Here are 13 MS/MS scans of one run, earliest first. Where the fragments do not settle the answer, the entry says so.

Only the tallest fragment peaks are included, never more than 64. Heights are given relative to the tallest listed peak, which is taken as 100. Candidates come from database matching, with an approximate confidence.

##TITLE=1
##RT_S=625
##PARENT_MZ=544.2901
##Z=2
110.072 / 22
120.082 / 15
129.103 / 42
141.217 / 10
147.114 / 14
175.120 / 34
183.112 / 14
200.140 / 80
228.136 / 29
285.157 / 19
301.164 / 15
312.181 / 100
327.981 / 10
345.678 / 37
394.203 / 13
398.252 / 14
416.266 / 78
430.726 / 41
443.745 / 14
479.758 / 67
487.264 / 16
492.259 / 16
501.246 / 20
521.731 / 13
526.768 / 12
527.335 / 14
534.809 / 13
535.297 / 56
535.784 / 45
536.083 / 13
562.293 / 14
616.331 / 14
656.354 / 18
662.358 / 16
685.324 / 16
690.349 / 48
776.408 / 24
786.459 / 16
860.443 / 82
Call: NLGFTKDHR
ID confidence: 98%
Explained peaks: y1 (175.120) | y2 (312.181) | y5 (656.354) | y7 (860.443) | y7^2 (430.726) | y8^2 (487.264) | b2 (228.136) | b3 (285.157) | b7 (776.408) | a2 (200.140) | H immonium (110.072) | F immonium (120.082)

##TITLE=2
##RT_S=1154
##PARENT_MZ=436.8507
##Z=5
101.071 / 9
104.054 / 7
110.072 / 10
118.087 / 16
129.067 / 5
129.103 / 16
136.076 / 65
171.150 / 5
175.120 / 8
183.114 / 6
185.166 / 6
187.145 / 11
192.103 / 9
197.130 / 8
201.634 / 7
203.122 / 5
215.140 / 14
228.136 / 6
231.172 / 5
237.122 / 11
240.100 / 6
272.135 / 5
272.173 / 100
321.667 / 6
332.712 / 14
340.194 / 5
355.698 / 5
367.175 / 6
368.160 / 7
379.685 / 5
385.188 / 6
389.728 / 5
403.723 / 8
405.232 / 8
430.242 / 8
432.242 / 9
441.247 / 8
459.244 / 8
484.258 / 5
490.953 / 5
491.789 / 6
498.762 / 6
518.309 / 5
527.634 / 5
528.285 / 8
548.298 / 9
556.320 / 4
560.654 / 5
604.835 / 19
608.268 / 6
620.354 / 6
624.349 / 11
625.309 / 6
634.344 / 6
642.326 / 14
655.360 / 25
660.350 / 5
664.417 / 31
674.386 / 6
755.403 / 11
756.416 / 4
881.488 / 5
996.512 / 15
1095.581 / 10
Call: QQQVQVMVKGPGHVPLGHLK
ID confidence: 60%
Explained peaks: y6 (664.417) | y6^2 (332.712) | y11^2 (556.320) | b3 (385.188) | b4 (484.258) | y1-H2O (129.103) | b2-NH3 (240.100) | b3-H2O (367.175) | b3-NH3 (368.160) | a1 (101.071) | M immonium (104.054) | H immonium (110.072)

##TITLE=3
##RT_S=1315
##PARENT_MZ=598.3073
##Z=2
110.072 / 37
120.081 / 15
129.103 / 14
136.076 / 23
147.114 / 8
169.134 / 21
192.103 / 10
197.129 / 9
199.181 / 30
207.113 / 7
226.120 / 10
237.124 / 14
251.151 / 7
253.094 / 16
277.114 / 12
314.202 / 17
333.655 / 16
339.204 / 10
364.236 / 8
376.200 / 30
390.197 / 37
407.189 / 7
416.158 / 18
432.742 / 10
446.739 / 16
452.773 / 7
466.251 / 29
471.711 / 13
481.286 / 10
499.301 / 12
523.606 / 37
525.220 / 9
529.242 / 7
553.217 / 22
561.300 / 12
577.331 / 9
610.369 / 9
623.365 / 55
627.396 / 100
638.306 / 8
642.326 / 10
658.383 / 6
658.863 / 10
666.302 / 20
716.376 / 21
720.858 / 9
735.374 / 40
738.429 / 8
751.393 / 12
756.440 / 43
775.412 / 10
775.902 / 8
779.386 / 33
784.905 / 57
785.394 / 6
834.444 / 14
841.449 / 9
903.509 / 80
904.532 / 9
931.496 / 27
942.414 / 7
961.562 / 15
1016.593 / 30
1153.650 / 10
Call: YTPVGGTMELK
ID confidence: 90%
Explained peaks: y1 (147.114) | y7 (735.374) | y8 (834.444) | y9 (931.496) | y9^2 (466.251) | y1-H2O (129.103) | a2 (237.124) | Y immonium (136.076)

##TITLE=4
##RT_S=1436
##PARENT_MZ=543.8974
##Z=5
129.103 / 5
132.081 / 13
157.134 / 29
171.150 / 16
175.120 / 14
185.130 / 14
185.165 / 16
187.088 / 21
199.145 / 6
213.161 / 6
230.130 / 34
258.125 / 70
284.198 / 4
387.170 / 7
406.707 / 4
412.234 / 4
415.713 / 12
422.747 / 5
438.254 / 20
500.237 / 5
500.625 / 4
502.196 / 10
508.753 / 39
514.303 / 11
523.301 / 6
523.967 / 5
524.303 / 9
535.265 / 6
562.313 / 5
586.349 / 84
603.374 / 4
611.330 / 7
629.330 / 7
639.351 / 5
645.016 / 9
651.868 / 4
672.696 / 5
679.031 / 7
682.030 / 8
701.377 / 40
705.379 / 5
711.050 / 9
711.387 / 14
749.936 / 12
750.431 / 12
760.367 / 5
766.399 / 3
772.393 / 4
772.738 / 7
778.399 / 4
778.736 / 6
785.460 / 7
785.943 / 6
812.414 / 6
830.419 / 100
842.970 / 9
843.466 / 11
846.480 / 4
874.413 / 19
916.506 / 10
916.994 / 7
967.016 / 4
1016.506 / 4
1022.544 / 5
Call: AIVVDSPTTFDAPVKEPERFKAAAR
ID confidence: 99%
Explained peaks: y1 (175.120) | y9^2 (523.301) | y11^2 (651.868) | y13^2 (749.936) | y14^2 (785.460) | y14^3 (523.967) | y15^2 (842.970) | y15^3 (562.313) | y16^2 (916.506) | y16^3 (611.330) | y17^2 (967.016) | y17^3 (645.016) | y19^3 (711.050) | y21^3 (778.399) | b2 (185.130) | b3 (284.198) | y9-H2O^2 (514.303) | a2 (157.134) | y14^3+i (524.303) | y19^3+i (711.387) | y13^2+i (750.431) | y21^3+i (778.736) | y15^2+i (843.466)

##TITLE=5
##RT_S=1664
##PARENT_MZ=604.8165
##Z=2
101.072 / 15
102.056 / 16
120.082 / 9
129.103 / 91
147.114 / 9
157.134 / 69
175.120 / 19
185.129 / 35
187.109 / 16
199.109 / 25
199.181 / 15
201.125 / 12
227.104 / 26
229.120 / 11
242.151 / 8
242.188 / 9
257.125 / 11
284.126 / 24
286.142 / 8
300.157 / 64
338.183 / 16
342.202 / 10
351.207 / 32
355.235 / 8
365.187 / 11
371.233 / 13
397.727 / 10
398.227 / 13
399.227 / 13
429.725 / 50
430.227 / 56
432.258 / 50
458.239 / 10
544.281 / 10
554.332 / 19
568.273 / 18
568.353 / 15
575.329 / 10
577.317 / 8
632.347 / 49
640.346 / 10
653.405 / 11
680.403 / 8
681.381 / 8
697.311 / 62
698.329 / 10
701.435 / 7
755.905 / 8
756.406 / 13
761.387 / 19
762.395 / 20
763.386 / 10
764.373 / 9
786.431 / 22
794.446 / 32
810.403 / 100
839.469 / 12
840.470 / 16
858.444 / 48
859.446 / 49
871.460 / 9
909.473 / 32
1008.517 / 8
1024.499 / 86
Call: ALDVLETEYR
ID confidence: 99%
Explained peaks: y1 (175.120) | y2 (338.183) | y4 (568.273) | y5 (697.311) | y6 (810.403) | y7 (909.473) | y8 (1024.499) | b2 (185.129) | b3 (300.157) | b4 (399.227) | a2 (157.134) | a4 (371.233) | VLE internal (342.202) | E immonium (102.056)
Likely co-fragmented peptide: IIQQAVEGLPEGPIM(ox)AK, charge 3, m/z 604.00; its peaks: y1 (147.114) | b3 (355.235) | y3 (365.187) | b5 (554.332) | y6 (632.347) | b6 (653.405) | y7 (761.387) | b8 (839.469) | y8 (858.444)

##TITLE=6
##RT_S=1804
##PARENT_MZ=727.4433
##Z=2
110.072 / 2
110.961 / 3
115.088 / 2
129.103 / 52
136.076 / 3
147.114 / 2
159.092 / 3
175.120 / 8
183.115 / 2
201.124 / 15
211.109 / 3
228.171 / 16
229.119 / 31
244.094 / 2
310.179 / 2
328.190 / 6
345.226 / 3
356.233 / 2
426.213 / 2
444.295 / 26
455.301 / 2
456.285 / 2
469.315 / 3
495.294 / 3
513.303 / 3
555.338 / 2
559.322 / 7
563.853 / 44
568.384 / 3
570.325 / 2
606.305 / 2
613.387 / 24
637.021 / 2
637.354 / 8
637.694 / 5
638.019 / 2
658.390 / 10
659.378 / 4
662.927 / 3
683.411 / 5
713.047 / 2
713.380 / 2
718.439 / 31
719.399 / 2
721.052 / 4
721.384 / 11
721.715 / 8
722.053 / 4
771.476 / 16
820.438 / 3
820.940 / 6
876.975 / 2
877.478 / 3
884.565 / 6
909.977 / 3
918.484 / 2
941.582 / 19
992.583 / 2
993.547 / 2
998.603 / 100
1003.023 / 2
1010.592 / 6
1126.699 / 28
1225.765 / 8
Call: EVVKGGLLVDVGLR
ID confidence: 99%
Explained peaks: y1 (175.120) | y3 (345.226) | y4 (444.295) | y5 (559.322) | y6 (658.390) | y7 (771.476) | y8 (884.565) | y9 (941.582) | y10 (998.603) | y11 (1126.699) | y11^2 (563.853) | y12 (1225.765) | y12^2 (613.387) | y13^2 (662.927) | b2 (229.119) | b3 (328.190) | b4 (456.285) | b5 (513.303) | b6 (570.325) | b7 (683.411) | b10 (1010.592) | b11^2 (555.338) | b2-H2O (211.109) | b3-H2O (310.179) | b5-H2O (495.294) | b10-H2O (992.583) | a2 (201.124) | parent-H2O^2 (718.439) | VK internal (228.171) | KGGL internal (356.233)

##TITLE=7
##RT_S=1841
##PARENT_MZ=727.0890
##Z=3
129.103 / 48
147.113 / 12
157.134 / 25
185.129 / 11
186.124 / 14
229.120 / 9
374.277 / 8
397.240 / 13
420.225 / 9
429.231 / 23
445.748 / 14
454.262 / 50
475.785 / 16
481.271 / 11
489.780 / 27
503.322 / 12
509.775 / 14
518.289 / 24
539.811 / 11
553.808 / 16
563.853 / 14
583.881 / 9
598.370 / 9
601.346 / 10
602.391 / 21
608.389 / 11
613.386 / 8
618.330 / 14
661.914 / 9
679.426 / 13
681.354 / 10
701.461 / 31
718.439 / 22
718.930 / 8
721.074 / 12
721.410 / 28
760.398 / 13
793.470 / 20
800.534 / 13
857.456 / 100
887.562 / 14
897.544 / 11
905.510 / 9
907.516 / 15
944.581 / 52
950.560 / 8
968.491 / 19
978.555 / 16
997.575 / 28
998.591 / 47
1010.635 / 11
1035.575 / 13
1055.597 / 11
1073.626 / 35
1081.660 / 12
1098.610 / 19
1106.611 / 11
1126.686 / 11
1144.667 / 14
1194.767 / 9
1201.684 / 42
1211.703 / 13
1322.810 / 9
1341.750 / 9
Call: ALGKLDKLLEIQPPKDWSK
ID confidence: 90%
Explained peaks: y1 (147.113) | y3 (420.225) | y6 (760.398) | y7 (857.456) | y7^2 (429.231) | y9 (1098.610) | y15^2 (905.510) | b2 (185.129) | b10 (1081.660) | b11 (1194.767) | b12 (1322.810) | b12^2 (661.914) | y1-H2O (129.103) | y8-NH3 (968.491) | a2 (157.134) | parent-H2O^3 (721.074) | parent-NH3^3 (721.410)

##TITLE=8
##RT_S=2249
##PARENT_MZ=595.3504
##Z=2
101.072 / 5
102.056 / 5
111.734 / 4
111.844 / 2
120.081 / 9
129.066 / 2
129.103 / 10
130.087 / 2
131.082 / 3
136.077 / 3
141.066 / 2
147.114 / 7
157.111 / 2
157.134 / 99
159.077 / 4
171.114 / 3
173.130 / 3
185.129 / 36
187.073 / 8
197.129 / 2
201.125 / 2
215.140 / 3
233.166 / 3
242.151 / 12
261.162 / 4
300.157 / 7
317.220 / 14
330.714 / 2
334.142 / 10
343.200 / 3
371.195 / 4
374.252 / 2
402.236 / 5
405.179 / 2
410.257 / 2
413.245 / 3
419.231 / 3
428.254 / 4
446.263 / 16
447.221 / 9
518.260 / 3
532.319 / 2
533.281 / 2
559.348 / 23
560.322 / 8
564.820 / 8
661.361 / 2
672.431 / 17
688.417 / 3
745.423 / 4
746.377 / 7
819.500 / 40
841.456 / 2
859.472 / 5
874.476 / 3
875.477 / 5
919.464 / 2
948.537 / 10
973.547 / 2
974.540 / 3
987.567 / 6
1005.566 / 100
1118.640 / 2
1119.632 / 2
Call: ALGEFIIEGIK
ID confidence: 99%
Explained peaks: y1 (147.114) | y3 (317.220) | y4 (446.263) | y5 (559.348) | y6 (672.431) | y7 (819.500) | y7^2 (410.257) | y8 (948.537) | y9 (1005.566) | y10 (1118.640) | b2 (185.129) | b3 (242.151) | b4 (371.195) | b5 (518.260) | y1-H2O (129.103) | y1-NH3 (130.087) | y4-H2O (428.254) | a2 (157.134) | a4 (343.200) | GE-CO internal (159.077) | LG internal (171.114) | GE internal (187.073) | FI-CO internal (233.166) | FI internal (261.162) | LGE internal (300.157) | GEF internal (334.142) | E immonium (102.056) | F immonium (120.081)

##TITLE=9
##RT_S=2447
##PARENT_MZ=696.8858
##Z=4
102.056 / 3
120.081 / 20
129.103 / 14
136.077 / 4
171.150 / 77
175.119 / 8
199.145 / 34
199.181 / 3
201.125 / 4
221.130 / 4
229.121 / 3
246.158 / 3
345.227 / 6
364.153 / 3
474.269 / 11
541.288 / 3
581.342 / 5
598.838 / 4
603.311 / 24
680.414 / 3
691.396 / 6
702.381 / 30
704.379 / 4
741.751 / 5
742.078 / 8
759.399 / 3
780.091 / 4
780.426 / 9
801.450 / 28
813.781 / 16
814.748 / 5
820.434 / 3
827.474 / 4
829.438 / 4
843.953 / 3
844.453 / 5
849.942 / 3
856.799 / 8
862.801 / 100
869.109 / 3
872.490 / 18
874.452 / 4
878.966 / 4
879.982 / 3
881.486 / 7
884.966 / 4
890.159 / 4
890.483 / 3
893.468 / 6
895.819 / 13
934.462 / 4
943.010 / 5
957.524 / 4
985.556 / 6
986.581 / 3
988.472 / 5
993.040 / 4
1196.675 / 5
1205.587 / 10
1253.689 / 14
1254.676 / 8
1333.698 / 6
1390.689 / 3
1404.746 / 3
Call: VVFTDIWRDGTLKGPNLAVVEEVAR
ID confidence: 99%
Explained peaks: y1 (175.119) | y2 (246.158) | y3 (345.227) | y4 (474.269) | y5 (603.311) | y6 (702.381) | y7 (801.450) | y8 (872.490) | y11 (1196.675) | y11^2 (598.838) | y12 (1253.689) | y13^2 (691.396) | y20^3 (741.751) | y21^3 (780.091) | y22^3 (813.781) | y23^3 (862.801) | y24^3 (895.819) | b2 (199.145) | a2 (171.150) | DI-CO internal (201.125) | DI internal (229.121) | FTD internal (364.153) | E immonium (102.056) | F immonium (120.081) | y21^3+i (780.426)

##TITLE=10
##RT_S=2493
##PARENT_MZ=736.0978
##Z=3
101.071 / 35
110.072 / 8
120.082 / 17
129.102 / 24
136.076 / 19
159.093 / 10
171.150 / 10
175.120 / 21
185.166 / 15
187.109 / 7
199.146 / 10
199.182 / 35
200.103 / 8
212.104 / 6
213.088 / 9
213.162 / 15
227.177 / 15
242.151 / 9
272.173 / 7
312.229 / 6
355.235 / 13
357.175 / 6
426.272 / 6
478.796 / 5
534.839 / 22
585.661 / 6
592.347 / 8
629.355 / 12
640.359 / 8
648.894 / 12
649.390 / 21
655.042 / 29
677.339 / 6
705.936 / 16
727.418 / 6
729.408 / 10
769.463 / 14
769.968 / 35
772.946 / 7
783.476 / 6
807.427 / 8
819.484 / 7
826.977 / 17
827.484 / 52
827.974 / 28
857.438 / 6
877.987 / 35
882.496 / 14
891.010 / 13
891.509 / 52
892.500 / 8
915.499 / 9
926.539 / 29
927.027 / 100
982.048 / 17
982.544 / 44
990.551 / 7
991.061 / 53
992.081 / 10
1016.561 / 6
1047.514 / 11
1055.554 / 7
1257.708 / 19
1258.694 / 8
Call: ILQAQDQLLDLAVNRVGALR
ID confidence: 90%
Explained peaks: y1 (175.120) | y10^2 (534.839) | y11^2 (592.347) | y12^2 (648.894) | y14^2 (769.463) | y15^2 (826.977) | y16^2 (891.010) | y17^2 (926.539) | y18^2 (990.551) | b2 (227.177) | b3 (355.235) | b4 (426.272) | b19^2 (1016.561) | y16-NH3^2 (882.496) | y18-NH3^2 (982.048) | b8-H2O (892.500) | b17-H2O^2 (915.499) | a2 (199.182) | GAL internal (242.151) | DQL internal (357.175) | Q immonium (101.071)

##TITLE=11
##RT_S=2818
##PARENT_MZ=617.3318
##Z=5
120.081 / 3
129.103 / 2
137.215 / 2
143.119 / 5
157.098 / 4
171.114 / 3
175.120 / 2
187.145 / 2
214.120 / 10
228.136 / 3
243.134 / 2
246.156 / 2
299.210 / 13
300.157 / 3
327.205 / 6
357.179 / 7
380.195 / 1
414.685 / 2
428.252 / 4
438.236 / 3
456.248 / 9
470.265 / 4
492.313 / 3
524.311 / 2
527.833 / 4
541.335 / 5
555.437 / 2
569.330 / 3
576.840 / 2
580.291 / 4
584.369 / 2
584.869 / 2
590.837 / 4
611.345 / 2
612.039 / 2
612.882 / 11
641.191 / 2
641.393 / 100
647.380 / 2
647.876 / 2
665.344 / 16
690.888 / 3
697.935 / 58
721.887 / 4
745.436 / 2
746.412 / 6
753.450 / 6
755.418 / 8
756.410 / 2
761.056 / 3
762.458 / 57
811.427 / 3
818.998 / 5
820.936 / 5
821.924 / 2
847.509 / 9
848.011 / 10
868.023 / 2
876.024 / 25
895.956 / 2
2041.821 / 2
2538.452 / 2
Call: VNIVVHGHNPLLSEMIVAAARELEDEAR
ID confidence: 90%
Explained peaks: y1 (175.120) | y2 (246.156) | y10^2 (580.291) | y12^2 (665.344) | y13^2 (721.887) | b2 (214.120) | b3 (327.205) | b11^2 (590.837) | b12^2 (647.380) | b13^2 (690.888) | b14^2 (755.418) | b15^2 (820.936) | b14-H2O^2 (746.412) | a3 (299.210) | b12^2+i (647.876)

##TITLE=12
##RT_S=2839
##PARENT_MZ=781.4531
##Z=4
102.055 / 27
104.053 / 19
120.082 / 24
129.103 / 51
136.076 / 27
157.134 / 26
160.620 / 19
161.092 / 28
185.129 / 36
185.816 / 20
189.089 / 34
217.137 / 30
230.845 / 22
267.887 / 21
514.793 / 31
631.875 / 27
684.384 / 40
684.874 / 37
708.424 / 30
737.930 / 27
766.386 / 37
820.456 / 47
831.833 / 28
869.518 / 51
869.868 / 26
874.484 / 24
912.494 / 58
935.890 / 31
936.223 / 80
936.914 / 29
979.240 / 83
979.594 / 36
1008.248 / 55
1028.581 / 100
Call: TSESILEQIKKLIIEGQLAPGDKLLTER
ID confidence: 60%
Explained peaks: y9 (1028.581) | y9^2 (514.793) | y15^2 (820.456) | y25^3 (935.890) | b2 (189.089) | a2 (161.092) | E immonium (102.055) | y25^3+i (936.223)

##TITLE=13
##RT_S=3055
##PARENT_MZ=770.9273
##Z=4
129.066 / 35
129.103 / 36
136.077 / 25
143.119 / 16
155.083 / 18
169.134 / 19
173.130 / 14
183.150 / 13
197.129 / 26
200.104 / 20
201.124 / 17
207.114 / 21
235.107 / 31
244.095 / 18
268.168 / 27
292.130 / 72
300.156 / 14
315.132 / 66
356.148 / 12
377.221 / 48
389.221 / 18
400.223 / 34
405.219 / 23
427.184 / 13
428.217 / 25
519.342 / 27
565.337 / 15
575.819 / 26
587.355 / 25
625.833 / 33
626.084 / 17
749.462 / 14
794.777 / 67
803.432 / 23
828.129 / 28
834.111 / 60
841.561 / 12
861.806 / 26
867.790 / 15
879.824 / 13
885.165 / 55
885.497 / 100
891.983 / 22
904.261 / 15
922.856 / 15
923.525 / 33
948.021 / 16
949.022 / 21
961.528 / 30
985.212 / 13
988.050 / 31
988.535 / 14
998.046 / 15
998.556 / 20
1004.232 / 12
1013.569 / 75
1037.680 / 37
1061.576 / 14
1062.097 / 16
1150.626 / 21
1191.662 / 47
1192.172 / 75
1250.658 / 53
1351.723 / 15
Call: AGADIATVPYKVLMQMLKHPLTDIGIER
ID confidence: 90%
Explained peaks: y5 (587.355) | y7 (803.432) | y9 (1013.569) | y10 (1150.626) | y10^2 (575.819) | y16^2 (948.021) | y20^2 (1191.662) | y20^3 (794.777) | y23^3 (885.165) | y24^3 (922.856) | b2 (129.066) | b3 (200.104) | b4 (315.132) | b5 (428.217) | y3-NH3 (400.223) | GAD internal (244.095) | ADI internal (300.156) | PYK internal (389.221) | Y immonium (136.077) | y23^3+i (885.497) | y20^2+i (1192.172)

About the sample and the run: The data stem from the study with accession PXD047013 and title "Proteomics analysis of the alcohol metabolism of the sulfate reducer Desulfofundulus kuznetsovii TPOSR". Taxon: Desulfofundulus sp. TPOSR. The proteins had been digested by trypsin. How were the spectra acquired? On Orbitrap Exploris 480, using HCD.